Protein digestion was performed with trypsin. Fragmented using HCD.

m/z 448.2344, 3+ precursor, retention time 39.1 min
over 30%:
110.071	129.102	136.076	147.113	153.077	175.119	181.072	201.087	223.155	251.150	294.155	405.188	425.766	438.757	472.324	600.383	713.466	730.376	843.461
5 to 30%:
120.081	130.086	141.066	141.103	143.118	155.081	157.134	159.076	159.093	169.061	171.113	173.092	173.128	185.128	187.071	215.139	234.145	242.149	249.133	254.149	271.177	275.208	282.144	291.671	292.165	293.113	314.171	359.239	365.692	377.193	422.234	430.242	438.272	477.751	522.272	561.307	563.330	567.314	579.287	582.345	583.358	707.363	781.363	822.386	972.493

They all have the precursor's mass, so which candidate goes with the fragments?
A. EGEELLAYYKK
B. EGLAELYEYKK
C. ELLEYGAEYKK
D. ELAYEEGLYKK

Result: B, EGLAELYEYKK.

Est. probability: 0.99
Peak assignments: 129.102: y1-H2O, 130.086: y1-NH3, 136.076: imm. Y, 147.113: y1, 159.076: a2, 169.061: b2-H2O, 187.071: b2, 242.149: internal-GLA, 275.208: y2, 282.144: b3-H2O, 314.171: internal-LAE, 365.692: y5²⁺, 422.234: y6²⁺, 438.272: y3, 477.751: y7-H2O²⁺, 522.272: y8²⁺, 567.314: y4, 730.376: y5, 843.461: y6